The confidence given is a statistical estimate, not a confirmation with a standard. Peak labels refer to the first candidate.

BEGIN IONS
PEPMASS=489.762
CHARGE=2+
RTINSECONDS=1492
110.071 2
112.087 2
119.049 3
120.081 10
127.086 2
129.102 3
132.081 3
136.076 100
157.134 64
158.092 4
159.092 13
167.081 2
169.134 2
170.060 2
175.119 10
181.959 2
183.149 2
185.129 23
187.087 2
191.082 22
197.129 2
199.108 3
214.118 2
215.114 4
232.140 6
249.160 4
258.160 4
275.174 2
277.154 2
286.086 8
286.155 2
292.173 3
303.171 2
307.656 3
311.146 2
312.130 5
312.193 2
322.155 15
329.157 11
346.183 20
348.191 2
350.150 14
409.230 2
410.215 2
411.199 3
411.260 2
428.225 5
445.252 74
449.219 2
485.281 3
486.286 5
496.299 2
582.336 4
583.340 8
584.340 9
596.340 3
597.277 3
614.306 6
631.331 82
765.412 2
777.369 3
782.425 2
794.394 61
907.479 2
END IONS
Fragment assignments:
m/z 112.087: immonium R-NH3
m/z 136.076: immonium Y
m/z 157.134: a(2)
m/z 158.092: y(1)-NH3
m/z 159.092: immonium W
m/z 175.119: y(1)
m/z 185.129: b(2)
m/z 214.118: internal-VN
m/z 215.114: y(2)-NH3
m/z 232.140: y(2)
m/z 249.160: internal-LY-CO
m/z 258.160: internal-WV-CO
m/z 277.154: internal-LY
m/z 286.155: internal-WV
m/z 307.656: y(5)-NH3^2
m/z 322.155: internal-YW-CO
m/z 329.157: y(3)-NH3
m/z 346.183: y(3)
m/z 348.191: b(3)
m/z 350.150: internal-YW
m/z 428.225: y(4)-NH3
m/z 445.252: y(4)
m/z 449.219: internal-YWV
m/z 614.306: y(5)-NH3
m/z 631.331: y(5)
m/z 777.369: y(6)-NH3
m/z 794.394: y(6)
m/z 907.479: y(7)
Peptide candidates:
#1 ALYWVNGR (0.99)
PTMs: none
Molecular formula: C46H67N13O11
Calculated monoisotopic mass: 977.5083 Da
Share of listed intensity explained: 80%
Bonds covered: 7 of 7
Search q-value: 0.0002
Order not fixed by the main ion series: none

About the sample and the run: Proteolytic enzyme: trypsin. Recorded on Q Exactive.